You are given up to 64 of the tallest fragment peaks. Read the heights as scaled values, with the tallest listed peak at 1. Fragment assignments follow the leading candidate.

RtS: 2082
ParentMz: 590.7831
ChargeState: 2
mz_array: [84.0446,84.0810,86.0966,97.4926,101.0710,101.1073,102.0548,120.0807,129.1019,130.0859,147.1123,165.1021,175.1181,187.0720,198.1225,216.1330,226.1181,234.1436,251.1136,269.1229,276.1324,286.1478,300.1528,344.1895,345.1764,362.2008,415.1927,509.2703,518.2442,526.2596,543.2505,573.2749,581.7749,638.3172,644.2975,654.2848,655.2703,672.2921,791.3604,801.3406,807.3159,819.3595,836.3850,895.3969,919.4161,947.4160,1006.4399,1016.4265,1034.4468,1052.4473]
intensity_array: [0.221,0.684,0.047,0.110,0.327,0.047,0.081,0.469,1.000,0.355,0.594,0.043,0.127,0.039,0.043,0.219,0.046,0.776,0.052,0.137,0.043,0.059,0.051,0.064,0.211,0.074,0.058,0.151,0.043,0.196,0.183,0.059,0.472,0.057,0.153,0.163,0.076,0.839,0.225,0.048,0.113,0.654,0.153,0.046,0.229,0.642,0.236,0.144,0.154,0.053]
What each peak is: 147.1123 y1+ +K, 234.1436 y2+ +S, 362.2008 y3+ +Q, 509.2703 y4+ +F, 638.3172 y5+ +E, 526.2596 y8++ +REQ, 286.1478 b2+ +ER, 415.1927 b3+ +E, 543.2505 b4+ +Q, 672.2921 b5+ +E, 819.3595 b6+ +F, 947.4160 b7+ +Q, 1034.4468 b8+ +S, 129.1019 y1-H2O+, 130.0859 y1-NH3+, 216.1330 y2-H2O+, 344.1895 y3-H2O+, 345.1764 y3-NH3+, 269.1229 b2-NH3+, 654.2848 b5-H2O+, 655.2703 b5-NH3+, 801.3406 b6-H2O+, 102.0548 a1+, 644.2975 a5+, 791.3604 a6+, 581.7749 prec-H2O++, 276.1324 int(FQ), 84.0446 Imm-E-H2O, 84.0810 Imm-K-NH3, 101.0710 Imm-Q, 101.1073 Imm-K, 120.0807 Imm-F
Rank 1: EREQEFQSK
Confidence: near certain, 99%
Lower-ranked matches: none
Modifications: none | Calculated monoisotopic mass: 1179.5520 Da | Error: -0.3 ppm | Explained intensity: 85% | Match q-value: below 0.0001 | Measured neutral mass: 1179.552 Da

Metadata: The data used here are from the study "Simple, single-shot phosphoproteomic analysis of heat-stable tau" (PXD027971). The study's record names Macaca mulatta and Rattus norvegicus. Enzymatic digestion was performed using trypsin. Tandem mass spectra were obtained on Q Exactive.